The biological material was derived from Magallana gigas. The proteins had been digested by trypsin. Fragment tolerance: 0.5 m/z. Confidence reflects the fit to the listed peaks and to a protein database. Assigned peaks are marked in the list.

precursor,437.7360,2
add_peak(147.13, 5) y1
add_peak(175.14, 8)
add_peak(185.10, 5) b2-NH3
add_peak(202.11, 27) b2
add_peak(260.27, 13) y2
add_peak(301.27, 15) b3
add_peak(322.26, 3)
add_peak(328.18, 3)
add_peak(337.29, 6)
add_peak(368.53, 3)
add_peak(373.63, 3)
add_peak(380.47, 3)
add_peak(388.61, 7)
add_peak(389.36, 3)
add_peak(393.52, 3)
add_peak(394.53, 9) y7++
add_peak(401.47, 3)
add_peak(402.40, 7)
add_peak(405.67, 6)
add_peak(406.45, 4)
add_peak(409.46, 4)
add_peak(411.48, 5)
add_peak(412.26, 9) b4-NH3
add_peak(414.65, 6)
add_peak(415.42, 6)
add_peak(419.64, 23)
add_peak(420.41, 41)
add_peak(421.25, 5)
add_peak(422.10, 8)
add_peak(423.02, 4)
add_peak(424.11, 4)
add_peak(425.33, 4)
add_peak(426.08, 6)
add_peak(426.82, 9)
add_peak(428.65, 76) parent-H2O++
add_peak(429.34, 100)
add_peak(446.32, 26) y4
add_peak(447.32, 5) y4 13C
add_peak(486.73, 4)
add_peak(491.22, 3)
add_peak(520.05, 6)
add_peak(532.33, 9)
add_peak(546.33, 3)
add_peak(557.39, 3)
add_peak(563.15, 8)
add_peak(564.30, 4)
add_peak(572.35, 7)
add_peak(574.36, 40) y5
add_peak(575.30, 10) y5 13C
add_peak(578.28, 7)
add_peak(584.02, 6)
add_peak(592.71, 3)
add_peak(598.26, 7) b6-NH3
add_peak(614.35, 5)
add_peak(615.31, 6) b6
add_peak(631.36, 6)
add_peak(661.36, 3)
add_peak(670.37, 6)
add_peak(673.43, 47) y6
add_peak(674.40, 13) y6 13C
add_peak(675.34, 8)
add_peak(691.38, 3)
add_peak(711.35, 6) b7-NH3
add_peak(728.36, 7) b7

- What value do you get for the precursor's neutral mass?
  Result 873.457 Da; calc: (m/z − 1.00728) × 2.

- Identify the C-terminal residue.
  Lysine, symbol K.

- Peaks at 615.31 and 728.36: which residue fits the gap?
  For a gap of 113.05, the match is leucine or isoleucine (L/I), with residue mass 113.08.

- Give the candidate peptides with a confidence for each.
  * SNVQGEIK 99%

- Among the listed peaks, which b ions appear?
  b2, b3, b6 and b7.

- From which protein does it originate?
  BAI1-associated protein 3 (CGI_10020917, K1PNI3), residues 324 to 331; the same sequence is also encoded elsewhere (other genes: 1).